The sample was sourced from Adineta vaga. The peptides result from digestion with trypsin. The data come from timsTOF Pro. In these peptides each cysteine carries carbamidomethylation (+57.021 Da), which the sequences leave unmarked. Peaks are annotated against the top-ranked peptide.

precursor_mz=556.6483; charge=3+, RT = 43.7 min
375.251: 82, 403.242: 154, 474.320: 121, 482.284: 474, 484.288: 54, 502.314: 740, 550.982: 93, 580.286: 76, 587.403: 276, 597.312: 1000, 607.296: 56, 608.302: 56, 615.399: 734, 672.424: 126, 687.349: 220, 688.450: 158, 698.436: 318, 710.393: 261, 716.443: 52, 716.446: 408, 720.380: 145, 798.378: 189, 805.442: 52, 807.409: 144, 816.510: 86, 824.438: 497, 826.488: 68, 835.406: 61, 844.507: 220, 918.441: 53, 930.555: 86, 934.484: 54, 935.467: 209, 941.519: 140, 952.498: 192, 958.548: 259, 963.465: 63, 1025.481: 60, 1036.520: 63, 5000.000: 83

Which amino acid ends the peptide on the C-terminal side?
Arginine [R].

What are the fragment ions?
375.25 -> a3 | 403.24 -> b3 | 482.28 -> y4 | 580.29 -> y5-17 | 587.40 -> a5 | 597.31 -> y5 | 615.40 -> b5 | 688.45 -> a6 | 698.44 -> b6-18 | 710.39 -> y6 | 716.45 -> b6 | 807.41 -> y7-17 | 816.51 -> a7 | 824.44 -> y7 | 826.49 -> b7-18 | 844.51 -> b7 | 930.56 -> a8 | 934.48 -> y8-18 | 935.47 -> y8-17 | 941.52 -> b8-17 | 952.50 -> y8 | 958.55 -> b8 | 1036.52 -> y9-17

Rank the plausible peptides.
#1 RFVLVTQNIDGLHR (confidence 90%)
#2 RFVVLTQNIDGLHR (confidence 5%)
These differ by one swap of neighbours.

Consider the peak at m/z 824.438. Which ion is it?
The peak at m/z 824.438 belongs to y7, i.e. the last 7 residues (NIDGLHR), charge 1+.

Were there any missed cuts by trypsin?
The count is 1, after R1.

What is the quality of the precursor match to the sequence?
The calculated m/z is 556.6495, so the error is -2.2 ppm.

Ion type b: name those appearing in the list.
b3, b5, b6, b7 and b8.